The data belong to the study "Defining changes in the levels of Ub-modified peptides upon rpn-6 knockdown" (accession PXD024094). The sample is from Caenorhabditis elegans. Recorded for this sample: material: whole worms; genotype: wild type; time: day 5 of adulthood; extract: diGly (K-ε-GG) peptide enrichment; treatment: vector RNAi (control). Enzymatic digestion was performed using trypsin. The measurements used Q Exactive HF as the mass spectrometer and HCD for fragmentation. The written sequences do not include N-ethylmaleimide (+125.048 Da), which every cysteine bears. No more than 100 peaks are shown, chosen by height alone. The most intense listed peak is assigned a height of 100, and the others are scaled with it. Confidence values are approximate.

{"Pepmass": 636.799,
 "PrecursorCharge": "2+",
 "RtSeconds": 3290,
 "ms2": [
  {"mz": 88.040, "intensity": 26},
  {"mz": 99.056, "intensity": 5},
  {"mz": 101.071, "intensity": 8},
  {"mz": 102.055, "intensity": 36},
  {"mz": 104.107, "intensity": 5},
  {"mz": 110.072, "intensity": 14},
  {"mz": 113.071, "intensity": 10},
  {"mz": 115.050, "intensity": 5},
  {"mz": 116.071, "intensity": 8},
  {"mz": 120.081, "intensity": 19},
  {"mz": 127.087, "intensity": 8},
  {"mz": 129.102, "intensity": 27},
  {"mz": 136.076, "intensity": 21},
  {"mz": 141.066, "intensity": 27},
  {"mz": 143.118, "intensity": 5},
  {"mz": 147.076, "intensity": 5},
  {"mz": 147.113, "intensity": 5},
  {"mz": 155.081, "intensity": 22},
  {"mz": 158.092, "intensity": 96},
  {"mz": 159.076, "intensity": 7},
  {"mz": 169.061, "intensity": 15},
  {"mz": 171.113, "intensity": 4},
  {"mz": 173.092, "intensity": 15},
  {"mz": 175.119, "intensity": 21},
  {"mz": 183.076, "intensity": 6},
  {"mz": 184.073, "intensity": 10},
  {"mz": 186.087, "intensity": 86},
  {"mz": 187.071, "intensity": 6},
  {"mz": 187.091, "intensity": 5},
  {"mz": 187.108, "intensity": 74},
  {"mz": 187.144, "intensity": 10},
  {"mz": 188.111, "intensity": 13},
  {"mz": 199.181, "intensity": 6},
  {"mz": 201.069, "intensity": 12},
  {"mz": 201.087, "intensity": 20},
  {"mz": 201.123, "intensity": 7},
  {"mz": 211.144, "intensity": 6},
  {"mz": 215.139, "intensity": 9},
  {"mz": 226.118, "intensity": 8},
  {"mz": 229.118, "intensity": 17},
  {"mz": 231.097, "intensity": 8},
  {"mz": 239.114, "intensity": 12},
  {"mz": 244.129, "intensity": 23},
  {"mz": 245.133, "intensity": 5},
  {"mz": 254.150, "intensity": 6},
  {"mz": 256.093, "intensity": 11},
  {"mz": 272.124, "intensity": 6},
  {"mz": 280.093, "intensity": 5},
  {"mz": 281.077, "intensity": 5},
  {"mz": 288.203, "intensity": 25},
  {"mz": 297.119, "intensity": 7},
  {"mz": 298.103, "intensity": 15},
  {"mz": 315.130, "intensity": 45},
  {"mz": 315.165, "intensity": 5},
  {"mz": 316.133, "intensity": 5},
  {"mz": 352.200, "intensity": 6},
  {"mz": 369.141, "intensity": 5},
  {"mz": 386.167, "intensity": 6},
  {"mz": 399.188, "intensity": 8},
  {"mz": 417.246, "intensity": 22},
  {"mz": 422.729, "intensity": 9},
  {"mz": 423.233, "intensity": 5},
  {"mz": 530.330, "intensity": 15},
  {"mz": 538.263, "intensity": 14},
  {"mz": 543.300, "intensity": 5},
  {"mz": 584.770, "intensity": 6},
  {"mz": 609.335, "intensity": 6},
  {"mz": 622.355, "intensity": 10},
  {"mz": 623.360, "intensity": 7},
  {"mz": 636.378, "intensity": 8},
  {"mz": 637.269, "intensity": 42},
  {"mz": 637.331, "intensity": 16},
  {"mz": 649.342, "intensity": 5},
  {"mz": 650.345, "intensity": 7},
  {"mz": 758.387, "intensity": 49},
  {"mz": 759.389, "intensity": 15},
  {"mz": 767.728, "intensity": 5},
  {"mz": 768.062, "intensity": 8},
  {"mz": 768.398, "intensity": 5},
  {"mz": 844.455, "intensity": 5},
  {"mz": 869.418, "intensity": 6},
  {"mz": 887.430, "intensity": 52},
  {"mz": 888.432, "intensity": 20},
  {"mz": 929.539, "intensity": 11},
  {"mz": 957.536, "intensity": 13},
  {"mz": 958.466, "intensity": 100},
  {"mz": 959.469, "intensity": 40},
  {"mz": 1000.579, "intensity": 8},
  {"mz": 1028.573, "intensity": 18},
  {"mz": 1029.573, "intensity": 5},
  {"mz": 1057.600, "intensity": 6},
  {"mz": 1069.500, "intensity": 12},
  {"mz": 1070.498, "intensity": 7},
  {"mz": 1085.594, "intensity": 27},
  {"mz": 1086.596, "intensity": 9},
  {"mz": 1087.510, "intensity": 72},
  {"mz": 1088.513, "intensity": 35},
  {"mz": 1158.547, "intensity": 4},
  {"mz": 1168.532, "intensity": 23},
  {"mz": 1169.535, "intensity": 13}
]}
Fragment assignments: imm. E 102.055, a2 158.092, b2-NH3 169.061, int. AE-CO 173.092, y1 175.119, int. AE-H2O 183.076, b2 186.087, b2 M+1 187.091, int. AE 201.087, int. AEA 272.124, y2 288.203, b3-H2O 297.119, b3-NH3 298.103, b3 315.130, b3 M+1 316.133, b4-NH3 369.141, b4 386.167, y3 417.246, y4 530.330, y5 758.387, y5 M+1 759.389, y6-H2O 869.418, y6 887.430, y6 M+1 888.432, y7 958.466, y7 M+1 959.469, y8-H2O 1069.500, y8-H2O M+1 1070.498, y8 1087.510, y8 M+1 1088.513, y9 1158.547
Call: NAEAECIELR
ID confidence: confident, 99%
Other candidates: -
Mods: only the fixed ones; Molecular formula: C52H85N15O20S; Explained intensity: 52%; Backbone bonds with an ion: 9 of 9; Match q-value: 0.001; Source protein: Myosin-3 (myo-3, P12844); Order not shown by the fragments: none